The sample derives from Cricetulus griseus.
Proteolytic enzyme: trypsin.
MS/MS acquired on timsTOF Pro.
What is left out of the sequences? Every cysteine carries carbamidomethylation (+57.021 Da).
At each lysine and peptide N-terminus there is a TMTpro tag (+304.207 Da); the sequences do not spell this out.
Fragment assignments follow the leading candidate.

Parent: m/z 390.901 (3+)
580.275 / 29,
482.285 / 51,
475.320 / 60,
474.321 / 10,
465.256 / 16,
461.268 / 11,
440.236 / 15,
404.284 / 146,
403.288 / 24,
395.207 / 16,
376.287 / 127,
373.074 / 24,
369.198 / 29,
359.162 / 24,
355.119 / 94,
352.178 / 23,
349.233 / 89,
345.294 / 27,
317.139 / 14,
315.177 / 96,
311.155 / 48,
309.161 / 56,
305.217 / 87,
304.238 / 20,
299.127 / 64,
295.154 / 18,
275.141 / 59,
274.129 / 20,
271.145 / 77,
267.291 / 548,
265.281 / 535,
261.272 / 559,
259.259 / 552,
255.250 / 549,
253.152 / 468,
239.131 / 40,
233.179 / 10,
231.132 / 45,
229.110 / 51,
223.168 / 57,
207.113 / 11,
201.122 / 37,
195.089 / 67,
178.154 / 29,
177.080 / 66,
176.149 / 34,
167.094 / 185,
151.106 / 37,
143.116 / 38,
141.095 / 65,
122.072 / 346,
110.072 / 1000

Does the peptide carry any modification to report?
No, nothing to report.

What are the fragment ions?
mz,ion
369.20,y3
482.29,y4
404.28,b1
475.32,b2
295.15,y2-NH3
352.18,y3-NH3
465.26,y4-NH3
580.28,y5-NH3
376.29,a1
110.07,immonium H
305.22,intact tag

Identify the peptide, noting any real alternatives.
VAVDLGHR
Reliability: 90%

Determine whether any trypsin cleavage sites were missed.
There are none.

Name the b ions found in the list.
b1 and b2.

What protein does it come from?
Polynucleotide phosphorylase 1 (H671_1g2803, A0A061IPL2), residues 53 to 60; the same sequence is also encoded elsewhere (other genes: 2).

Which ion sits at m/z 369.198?
m/z 369.198 is labelled y3, which refers to the last 3 residues (GHR), charge 1+.